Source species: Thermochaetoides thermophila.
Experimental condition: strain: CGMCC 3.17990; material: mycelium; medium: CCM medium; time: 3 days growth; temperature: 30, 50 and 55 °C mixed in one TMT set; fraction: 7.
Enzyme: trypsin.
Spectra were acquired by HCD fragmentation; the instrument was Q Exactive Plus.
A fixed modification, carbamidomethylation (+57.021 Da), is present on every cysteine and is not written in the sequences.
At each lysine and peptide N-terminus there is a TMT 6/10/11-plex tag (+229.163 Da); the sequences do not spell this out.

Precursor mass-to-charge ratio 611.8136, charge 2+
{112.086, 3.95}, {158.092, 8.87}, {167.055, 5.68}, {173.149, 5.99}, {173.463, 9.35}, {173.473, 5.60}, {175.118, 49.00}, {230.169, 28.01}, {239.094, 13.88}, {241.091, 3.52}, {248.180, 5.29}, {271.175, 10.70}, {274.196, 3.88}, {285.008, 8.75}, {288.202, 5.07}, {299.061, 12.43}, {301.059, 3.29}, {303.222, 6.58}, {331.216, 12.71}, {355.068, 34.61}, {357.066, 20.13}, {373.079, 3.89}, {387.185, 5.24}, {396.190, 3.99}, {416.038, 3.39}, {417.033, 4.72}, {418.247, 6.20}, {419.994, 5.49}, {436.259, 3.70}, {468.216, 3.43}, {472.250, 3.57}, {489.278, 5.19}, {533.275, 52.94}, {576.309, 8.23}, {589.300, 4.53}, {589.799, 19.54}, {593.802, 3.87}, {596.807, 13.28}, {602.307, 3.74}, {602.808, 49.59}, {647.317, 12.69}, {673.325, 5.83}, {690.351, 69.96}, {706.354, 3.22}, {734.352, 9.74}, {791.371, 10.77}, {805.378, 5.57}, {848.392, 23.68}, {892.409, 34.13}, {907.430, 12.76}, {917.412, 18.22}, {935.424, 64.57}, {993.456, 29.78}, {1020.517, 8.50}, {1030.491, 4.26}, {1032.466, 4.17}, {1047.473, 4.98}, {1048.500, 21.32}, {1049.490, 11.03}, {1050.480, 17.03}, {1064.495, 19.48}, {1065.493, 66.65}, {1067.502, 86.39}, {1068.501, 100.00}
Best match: TSDNSGGSIR
Match confidence: 99%
Not ruled out: none
PTMs: only the fixed ones; Molecular formula: C45[13C]4H84N15[15N]O20; Precursor error: -2.1 ppm; Matched intensity: 50%; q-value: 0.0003; Protein: Uncharacterized protein (CTHT_0010190, G0S0J0); Location: 102-111; Organism: Chaetomium thermophilum; Order not shown by the fragments: none
Assignments:
{112.086, 3.95} = Imm-R-NH3, {158.092, 8.87} = y1-NH3, {167.055, 5.68} = unassigned, {173.149, 5.99} = unassigned, {173.463, 9.35} = unassigned, {173.473, 5.60} = unassigned, {175.118, 49.00} = y1, {230.169, 28.01} = tag ion, {239.094, 13.88} = unassigned, {241.091, 3.52} = unassigned, {248.180, 5.29} = unassigned, {271.175, 10.70} = y2-NH3, {274.196, 3.88} = unassigned, {285.008, 8.75} = unassigned, {288.202, 5.07} = y2, {299.061, 12.43} = unassigned, {301.059, 3.29} = unassigned, {303.222, 6.58} = a1, {331.216, 12.71} = b1, {355.068, 34.61} = unassigned, {357.066, 20.13} = unassigned, {373.079, 3.89} = unassigned, {387.185, 5.24} = unassigned, {396.190, 3.99} = unassigned, {416.038, 3.39} = unassigned, {417.033, 4.72} = unassigned, {418.247, 6.20} = b2, {419.994, 5.49} = unassigned, {436.259, 3.70} = unassigned, {468.216, 3.43} = unassigned, {472.250, 3.57} = y5-NH3, {489.278, 5.19} = y5, {533.275, 52.94} = b3, {576.309, 8.23} = y6, {589.300, 4.53} = unassigned, {589.799, 19.54} = unassigned, {593.802, 3.87} = unassigned, {596.807, 13.28} = unassigned, {602.307, 3.74} = unassigned, {602.808, 49.59} = precursor-H2O^2, {647.317, 12.69} = b4, {673.325, 5.83} = y7-NH3, {690.351, 69.96} = y7, {706.354, 3.22} = a5, {734.352, 9.74} = b5, {791.371, 10.77} = b6, {805.378, 5.57} = y8, {848.392, 23.68} = b7, {892.409, 34.13} = y9, {907.430, 12.76} = a8, {917.412, 18.22} = b8-H2O, {935.424, 64.57} = b8, {993.456, 29.78} = unassigned, {1020.517, 8.50} = a9, {1030.491, 4.26} = b9-H2O, {1032.466, 4.17} = unassigned, {1047.473, 4.98} = unassigned, {1048.500, 21.32} = b9, {1049.490, 11.03} = unassigned, {1050.480, 17.03} = unassigned, {1064.495, 19.48} = unassigned, {1065.493, 66.65} = unassigned, {1067.502, 86.39} = unassigned, {1068.501, 100.00} = unassigned